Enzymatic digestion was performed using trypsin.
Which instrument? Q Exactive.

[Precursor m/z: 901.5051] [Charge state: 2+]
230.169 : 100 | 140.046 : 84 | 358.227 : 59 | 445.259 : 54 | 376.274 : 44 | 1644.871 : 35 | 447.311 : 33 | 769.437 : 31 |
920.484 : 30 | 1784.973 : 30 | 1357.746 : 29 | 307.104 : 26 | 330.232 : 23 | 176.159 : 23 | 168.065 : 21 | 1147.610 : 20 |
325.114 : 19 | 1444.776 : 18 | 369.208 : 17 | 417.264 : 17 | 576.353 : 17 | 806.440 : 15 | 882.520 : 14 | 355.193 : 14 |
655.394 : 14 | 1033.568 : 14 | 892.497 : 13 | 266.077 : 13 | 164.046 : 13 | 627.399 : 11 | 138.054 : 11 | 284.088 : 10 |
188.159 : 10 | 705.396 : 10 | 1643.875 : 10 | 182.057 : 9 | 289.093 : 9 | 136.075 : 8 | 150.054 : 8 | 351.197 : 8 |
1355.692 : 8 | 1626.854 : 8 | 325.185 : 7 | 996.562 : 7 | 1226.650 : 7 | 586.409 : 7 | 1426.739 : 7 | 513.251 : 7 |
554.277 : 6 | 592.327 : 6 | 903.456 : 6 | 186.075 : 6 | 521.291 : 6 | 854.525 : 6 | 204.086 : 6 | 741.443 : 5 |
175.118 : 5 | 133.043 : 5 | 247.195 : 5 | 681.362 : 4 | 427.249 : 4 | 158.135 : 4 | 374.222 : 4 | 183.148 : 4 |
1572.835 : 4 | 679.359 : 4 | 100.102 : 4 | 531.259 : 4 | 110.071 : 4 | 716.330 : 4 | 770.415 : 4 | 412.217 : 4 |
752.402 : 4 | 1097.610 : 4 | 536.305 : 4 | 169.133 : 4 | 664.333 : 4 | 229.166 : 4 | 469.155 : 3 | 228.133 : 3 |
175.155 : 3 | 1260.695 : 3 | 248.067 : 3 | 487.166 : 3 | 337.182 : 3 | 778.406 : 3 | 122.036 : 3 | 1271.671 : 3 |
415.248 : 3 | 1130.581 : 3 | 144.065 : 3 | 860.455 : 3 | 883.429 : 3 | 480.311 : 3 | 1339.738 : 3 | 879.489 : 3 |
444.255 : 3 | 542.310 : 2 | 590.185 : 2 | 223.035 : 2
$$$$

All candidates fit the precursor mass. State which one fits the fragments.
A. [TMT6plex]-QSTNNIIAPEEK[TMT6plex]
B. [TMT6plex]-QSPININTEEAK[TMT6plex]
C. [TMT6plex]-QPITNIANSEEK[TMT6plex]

Final answer: B, [TMT6plex]-QSPININTEEAK[TMT6plex]. b and y ions matched in the spectrum: 6 for A, 22 for B and 4 for C.

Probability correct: 99%
Peaks accounted for:
m/z 230.169: cleaved tag
m/z 358.227: b1
m/z 445.259: b2
m/z 376.274: y1
m/z 447.311: y2
m/z 769.437: b5
m/z 920.484: y6
m/z 1357.746: y10
m/z 330.232: a1
m/z 1147.610: y8
m/z 1444.776: y11
m/z 417.264: a2
m/z 576.353: y3
m/z 806.440: y5
m/z 882.520: b6
m/z 655.394: b4
m/z 1033.568: y7
m/z 892.497: precursor-H2O^2+
m/z 627.399: a4
m/z 705.396: y4
m/z 1355.692: b10
m/z 325.185: internal PIN
m/z 996.562: b7
m/z 1226.650: b9
m/z 1426.739: b11
m/z 903.456: y6-NH3
m/z 854.525: a6
m/z 741.443: a5
m/z 427.249: b2-H2O
m/z 412.217: internal SPIN
m/z 1097.610: b8
m/z 228.133: internal IN
m/z 1260.695: y9
m/z 1130.581: y8-NH3
m/z 1339.738: y10-H2O
m/z 542.310: b3